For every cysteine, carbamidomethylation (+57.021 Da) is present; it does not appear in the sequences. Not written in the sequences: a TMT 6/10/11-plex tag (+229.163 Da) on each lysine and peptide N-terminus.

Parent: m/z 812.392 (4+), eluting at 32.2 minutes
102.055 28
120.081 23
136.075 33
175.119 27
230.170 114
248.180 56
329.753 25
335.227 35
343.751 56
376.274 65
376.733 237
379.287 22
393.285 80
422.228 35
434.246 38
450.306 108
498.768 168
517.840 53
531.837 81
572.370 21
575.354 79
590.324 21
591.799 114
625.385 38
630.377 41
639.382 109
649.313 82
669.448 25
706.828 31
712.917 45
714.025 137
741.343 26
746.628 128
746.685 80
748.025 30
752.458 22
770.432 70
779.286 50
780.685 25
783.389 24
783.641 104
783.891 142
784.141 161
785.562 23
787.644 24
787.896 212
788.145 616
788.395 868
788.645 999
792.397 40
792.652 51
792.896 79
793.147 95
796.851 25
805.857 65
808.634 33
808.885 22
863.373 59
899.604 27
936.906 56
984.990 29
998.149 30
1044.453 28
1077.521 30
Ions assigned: 376.274 is y1; 752.458 is y4; 376.733 is y4^2; 434.246 is y5^2; 498.768 is y6^2; 591.799 is y8^2; 649.313 is y9^2; 706.828 is y10^2; 343.751 is b2^2; 785.562 is b3; 393.285 is b3^2; 899.604 is b4; 450.306 is b4^2; 531.837 is b5^2; 575.354 is b6^2; 639.382 is b7^2; 712.917 is b8^2; 572.370 is y3-NH3; 741.343 is y11-H3PO4^2; 805.857 is y12-H3PO4^2; 630.377 is b7-H2O^2; 787.896 is precursor-H3PO4^4; 102.055 is imm E; 120.081 is imm F; 136.075 is imm Y; 230.170 is whole tag; 788.145 is precursor-H3PO4^4 13C; 788.395 is precursor-H3PO4^4 13C2; 788.645 is precursor-H3PO4^4 13C3
Potential peptides:
  KVVNYSQFNES[+79.9663]DDADEDYGRK (0.99)
Mods: phosphorylation on S11; Formula: C129[13C]12H216N32[15N]3O50P; Backbone bonds with an ion: 14 of 20; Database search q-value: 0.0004; Species: Danio rerio; Order not shown by the fragments: K1-V2, N9-S11, A14-D15, Y18-R20

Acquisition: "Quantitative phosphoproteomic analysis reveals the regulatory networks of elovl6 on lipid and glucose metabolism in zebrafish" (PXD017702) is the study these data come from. The sample comes from Danio rerio. The sample: material: liver; extract: IMAC phosphopeptide enrichment; tmt mix: wild type and elovl6 knockout livers. Protease used: trypsin. How were the spectra acquired? On Q Exactive Plus, using HCD.